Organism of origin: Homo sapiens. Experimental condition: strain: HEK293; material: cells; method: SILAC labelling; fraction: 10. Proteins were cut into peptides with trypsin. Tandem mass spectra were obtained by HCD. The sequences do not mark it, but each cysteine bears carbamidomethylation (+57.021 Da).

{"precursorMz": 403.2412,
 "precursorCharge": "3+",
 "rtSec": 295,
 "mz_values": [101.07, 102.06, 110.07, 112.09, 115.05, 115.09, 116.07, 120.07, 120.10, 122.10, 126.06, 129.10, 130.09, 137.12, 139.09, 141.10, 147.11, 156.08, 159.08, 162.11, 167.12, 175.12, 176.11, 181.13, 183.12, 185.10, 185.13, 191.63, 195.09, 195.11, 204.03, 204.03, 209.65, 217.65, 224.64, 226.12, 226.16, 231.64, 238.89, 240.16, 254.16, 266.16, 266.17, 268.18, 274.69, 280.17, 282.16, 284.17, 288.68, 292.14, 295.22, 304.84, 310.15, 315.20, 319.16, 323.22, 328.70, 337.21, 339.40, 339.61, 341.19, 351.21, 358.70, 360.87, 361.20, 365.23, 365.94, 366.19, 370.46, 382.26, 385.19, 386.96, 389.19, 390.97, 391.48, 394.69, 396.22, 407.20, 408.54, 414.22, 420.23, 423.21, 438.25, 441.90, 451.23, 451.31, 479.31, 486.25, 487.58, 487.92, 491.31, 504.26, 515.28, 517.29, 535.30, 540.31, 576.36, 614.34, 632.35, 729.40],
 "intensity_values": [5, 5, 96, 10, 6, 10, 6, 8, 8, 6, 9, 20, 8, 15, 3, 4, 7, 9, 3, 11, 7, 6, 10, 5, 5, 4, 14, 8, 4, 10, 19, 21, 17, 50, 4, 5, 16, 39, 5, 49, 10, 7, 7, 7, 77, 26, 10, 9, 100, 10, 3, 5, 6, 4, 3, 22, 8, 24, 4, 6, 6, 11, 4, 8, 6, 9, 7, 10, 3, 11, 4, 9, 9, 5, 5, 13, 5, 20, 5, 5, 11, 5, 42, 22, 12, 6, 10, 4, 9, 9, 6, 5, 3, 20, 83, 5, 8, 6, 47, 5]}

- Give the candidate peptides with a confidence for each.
  KRPPPPPPGHK (prob. 99%)

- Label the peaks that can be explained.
  H immonium 110.07; R-NH3 immonium 112.09; y1-H2O 129.10; y1-NH3 130.09; y1 147.11; int(PP-CO) 167.12; b3-NH3++ 183.12; b3++ 191.63; int(GH) 195.09; int(PP) 195.11; b4-NH3++ 231.64; b4++ 240.16; int(RP) 254.16; y2-H2O 266.16; b2-NH3 268.18; b5-NH3++ 280.17; y2 284.17; b5++ 288.68; int(PGH) 292.14; b6-NH3++ 328.70; b6++ 337.21; y3 341.19; int(RPP) 351.21; b3-NH3 365.23; b3 382.26; int(PPGH) 389.19; y4-H2O 420.23; y4 438.25; a4 451.31; b4 479.31; int(PPPGH) 486.25; y5 535.30; y10++ 540.31; b5 576.36; y6 632.35; y7 729.40

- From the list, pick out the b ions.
  b3, b4, b5 and b6.

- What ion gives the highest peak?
  The signal at m/z 288.68 corresponds to b5++, namely the first 5 residues (KRPPP), charge 2+.